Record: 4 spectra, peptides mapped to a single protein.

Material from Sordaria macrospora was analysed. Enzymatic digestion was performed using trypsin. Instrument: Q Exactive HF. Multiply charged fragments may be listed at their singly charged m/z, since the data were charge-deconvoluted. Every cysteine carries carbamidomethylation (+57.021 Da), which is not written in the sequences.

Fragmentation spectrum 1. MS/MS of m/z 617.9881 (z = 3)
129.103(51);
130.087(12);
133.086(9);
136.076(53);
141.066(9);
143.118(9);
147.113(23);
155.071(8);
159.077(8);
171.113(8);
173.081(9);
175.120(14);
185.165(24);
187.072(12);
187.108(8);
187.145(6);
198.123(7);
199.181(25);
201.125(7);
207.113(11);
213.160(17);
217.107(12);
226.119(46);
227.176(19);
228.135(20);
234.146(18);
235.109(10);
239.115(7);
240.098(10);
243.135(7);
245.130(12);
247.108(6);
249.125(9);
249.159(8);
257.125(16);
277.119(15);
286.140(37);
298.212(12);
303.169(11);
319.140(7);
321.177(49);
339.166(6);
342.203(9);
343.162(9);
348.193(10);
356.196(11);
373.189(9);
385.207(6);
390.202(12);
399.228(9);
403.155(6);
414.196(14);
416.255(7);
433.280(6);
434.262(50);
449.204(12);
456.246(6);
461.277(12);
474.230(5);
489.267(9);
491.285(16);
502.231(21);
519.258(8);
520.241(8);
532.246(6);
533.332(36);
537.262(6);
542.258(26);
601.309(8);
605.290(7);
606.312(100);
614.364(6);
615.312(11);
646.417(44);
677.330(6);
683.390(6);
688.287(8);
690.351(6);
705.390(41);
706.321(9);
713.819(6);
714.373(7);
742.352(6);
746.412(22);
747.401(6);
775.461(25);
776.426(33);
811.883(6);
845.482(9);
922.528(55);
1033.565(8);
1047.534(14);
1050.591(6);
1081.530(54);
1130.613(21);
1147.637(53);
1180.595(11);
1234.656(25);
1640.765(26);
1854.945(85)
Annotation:
- y(1)+ +K, 147.113
- y(2)+ +S, 234.146
- y(3)+ +S, 321.177
- y(4)+ +L, 434.262
- y(5)+ +V, 533.332
- y(6)+ +L, 646.417
- y(7)+ +E, 775.461
- y(8)+ +F, 922.528
- y(9)+ +Q, 1050.591
- y(10)+ +P, 1147.637
- b(2)+ +AD, 187.072
- b(3)+ +V, 286.140
- b(4)+ +Q, 414.196
- b(5)+ +Q, 542.258
- y(1)-H2O+, 129.103
- y(1)-NH3+, 130.087
- y(3)-H2O+, 303.169
- y(4)-H2O+, 416.255
- y(9)-NH3+, 1033.565
- y(10)-NH3+, 1130.613
- b(6)-NH3+, 688.287
- a(2)+, 159.077
- int ELV, 342.203
- int DVQ, 343.162
- int VQQ, 356.196
- int PQF, 373.189
- int FEL, 390.202
- int PQFE, 502.231
- int VQQY, 519.258
- int PQFEL, 615.312
- imm Y, 136.076
Best hit: ADVQQYPQFELVLSSK (confidence 99%)

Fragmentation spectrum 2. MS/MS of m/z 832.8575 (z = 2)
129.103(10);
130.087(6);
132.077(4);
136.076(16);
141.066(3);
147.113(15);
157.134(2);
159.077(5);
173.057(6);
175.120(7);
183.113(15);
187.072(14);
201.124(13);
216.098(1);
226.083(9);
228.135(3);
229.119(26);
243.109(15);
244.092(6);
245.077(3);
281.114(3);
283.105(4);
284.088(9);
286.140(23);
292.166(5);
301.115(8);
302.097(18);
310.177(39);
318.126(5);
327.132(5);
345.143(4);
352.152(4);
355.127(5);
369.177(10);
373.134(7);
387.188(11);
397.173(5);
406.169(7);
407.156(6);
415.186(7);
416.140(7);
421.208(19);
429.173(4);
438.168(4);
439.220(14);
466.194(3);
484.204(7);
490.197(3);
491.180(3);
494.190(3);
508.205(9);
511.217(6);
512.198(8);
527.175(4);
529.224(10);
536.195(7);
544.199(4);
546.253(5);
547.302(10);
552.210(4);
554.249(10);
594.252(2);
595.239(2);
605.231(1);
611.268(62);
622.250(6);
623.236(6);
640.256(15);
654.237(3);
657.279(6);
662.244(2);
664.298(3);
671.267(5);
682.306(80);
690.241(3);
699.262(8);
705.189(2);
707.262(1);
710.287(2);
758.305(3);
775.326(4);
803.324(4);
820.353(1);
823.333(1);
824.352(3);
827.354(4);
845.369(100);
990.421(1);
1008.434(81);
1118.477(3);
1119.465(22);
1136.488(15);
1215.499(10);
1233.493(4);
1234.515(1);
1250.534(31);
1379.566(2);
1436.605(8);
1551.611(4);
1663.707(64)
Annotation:
- y(1)+ +K, 147.113
- y(2)+ +Y, 310.177
- y(3)+ +E, 439.220
- y(4)+ +D, 554.249
- y(5)+ +G, 611.268
- y(6)+ +A, 682.306
- y(7)+ +Y, 845.369
- y(8)+ +Y, 1008.434
- y(9)+ +Q, 1136.488
- y(10)+ +N, 1250.534
- y(11)+ +E, 1379.566
- y(12)+ +G, 1436.605
- b(2)+ +LD, 229.119
- b(3)+ +G, 286.140
- b(4)+ +E, 415.186
- b(5)+ +N, 529.224
- b(6)+ +Q, 657.279
- b(7)+ +Y, 820.353
- y(1)-H2O+, 129.103
- y(1)-NH3+, 130.087
- y(2)-H2O+, 292.166
- y(3)-H2O+, 421.208
- y(6)-H2O+, 664.298
- y(7)-H2O+, 827.354
- y(8)-H2O+, 990.421
- y(9)-H2O+, 1118.477
- y(9)-NH3+, 1119.465
- y(12)-NH3++, 710.287
- b(4)-H2O+, 397.173
- b(5)-H2O+, 511.217
- b(5)-NH3+, 512.198
- b(6)-NH3+, 640.256
- b(7)-NH3+, 803.324
- a(2)+, 201.124
- a(4)+, 387.188
- p-NH3++, 824.352
- int GE-CO, 159.077
- int DG, 173.057
- int GE, 187.072
- int EN-CO, 216.098
- int EN-H2O, 226.083
- int NQ, 243.109
- int EN, 244.092
- int DE, 245.077
- int GEN-H2O, 283.105
- int DGE-H2O, 284.088
- int GEN, 301.115
- int DGE, 302.097
- int YY, 327.132
- int AGDE, 373.134
- int YAGD, 407.156
- int DGEN, 416.140
- int GENQ, 429.173
- imm Y, 136.076
Best hit: LDGENQYYAGDEYK (confidence 99%)

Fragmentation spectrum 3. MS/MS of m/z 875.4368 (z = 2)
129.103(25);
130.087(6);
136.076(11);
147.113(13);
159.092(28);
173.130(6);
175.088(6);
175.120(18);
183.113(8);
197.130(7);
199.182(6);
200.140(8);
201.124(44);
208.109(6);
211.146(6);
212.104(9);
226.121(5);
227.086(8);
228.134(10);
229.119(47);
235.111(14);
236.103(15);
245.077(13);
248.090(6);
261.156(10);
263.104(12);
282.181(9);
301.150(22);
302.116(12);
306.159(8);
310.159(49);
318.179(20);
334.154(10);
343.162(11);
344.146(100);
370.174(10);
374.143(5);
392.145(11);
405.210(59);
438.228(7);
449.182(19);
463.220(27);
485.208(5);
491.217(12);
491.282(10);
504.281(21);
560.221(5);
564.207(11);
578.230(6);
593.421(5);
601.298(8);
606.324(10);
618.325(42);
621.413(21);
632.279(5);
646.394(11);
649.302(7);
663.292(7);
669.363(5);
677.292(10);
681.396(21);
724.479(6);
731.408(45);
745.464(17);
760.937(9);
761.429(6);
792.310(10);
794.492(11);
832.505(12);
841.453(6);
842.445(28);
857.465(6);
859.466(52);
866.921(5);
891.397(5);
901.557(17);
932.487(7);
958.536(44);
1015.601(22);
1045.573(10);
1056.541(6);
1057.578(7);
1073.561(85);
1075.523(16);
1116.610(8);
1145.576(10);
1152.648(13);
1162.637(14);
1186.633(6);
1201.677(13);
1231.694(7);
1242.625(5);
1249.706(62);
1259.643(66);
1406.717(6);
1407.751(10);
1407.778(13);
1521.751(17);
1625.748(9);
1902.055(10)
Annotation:
- y(1)+ +K, 147.113
- y(2)+ +N, 261.156
- y(3)+ +G, 318.179
- y(4)+ +S, 405.210
- y(5)+ +V, 504.281
- y(6)+ +N, 618.325
- y(7)+ +L, 731.408
- y(8)+ +Q, 859.466
- y(9)+ +V, 958.536
- y(10)+ +D, 1073.561
- y(11)+ +W, 1259.643
- y(12)+ +F, 1406.717
- y(13)+ +D, 1521.751
- b(2)+ +VE, 229.119
- b(3)+ +D, 344.146
- b(4)+ +F, 491.217
- b(5)+ +W, 677.292
- b(7)+ +DV, 891.397
- y(1)-H2O+, 129.103
- y(1)-NH3+, 130.087
- y(3)-NH3+, 301.150
- y(6)-NH3+, 601.298
- y(8)-H2O+, 841.453
- y(8)-NH3+, 842.445
- y(10)-NH3+, 1056.541
- y(11)-NH3+, 1242.625
- a(2)+, 201.124
- a(4)+, 463.220
- a(5)+, 649.302
- p-NH3++, 866.921
- int VQ-CO, 200.140
- int VQ, 228.134
- int ED, 245.077
- int DF, 263.104
- int WD, 302.116
- int FW-CO, 306.159
- int FW, 334.154
- int DVQ, 343.162
- int EDF, 392.145
- int DFW, 449.182
- int EDFW, 578.230
- imm W, 159.092
Best hit: VEDFWDVQLNVSGNK (confidence 90%)

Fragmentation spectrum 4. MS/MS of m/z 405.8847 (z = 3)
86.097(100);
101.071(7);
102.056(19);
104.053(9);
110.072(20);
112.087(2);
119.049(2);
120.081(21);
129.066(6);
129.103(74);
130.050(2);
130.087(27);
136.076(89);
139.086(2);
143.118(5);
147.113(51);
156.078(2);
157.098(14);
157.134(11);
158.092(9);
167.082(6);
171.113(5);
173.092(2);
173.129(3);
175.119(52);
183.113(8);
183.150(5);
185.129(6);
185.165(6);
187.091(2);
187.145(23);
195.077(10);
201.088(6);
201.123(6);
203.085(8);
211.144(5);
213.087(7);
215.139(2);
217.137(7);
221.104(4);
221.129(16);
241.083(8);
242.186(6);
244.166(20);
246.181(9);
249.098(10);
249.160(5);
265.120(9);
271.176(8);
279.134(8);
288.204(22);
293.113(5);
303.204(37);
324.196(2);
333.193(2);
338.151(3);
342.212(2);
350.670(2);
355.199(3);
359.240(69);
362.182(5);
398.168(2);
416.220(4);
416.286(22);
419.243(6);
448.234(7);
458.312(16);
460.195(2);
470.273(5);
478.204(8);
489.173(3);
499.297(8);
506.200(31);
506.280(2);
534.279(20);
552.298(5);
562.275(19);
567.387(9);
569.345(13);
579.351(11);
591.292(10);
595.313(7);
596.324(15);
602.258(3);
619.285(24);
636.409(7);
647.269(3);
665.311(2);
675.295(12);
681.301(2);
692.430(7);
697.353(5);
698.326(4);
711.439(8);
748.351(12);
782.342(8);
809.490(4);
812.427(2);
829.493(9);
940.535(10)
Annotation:
- y(1)+ +K, 147.113
- y(2)+ +V, 246.181
- y(3)+ +G, 303.204
- y(4)+ +I, 416.286
- y(5)+ +Y, 579.351
- y(6)+ +L, 692.430
- y(7)+ +H, 829.493
- y(1)-H2O+, 129.103
- y(1)-NH3+, 130.087
- y(8)-NH3+, 940.535
- b(2)-H2O+, 241.083
- b(4)-H2O+, 506.200
- b(5)-H2O+, 619.285
- b(6)-H2O+, 782.342
- a(1)+, 102.056
- imm L/I, 86.097
- imm Q, 101.071
- imm H, 110.072
- imm Y, 136.076
Best hit: EEQHLYIGVK (confidence 99%)

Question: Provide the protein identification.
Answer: ubiquitinyl hydrolase 1 (SMACR_02643, A0A8S9A397).

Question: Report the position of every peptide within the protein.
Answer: VEDFWDVQLNVSGNK (359-373), LDGENQYYAGDEYK (388-401), EEQHLYIGVK (588-597), ADVQQYPQFELVLSSK (866-881).

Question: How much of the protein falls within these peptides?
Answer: covered=55; length=1162 residues; coverage=5%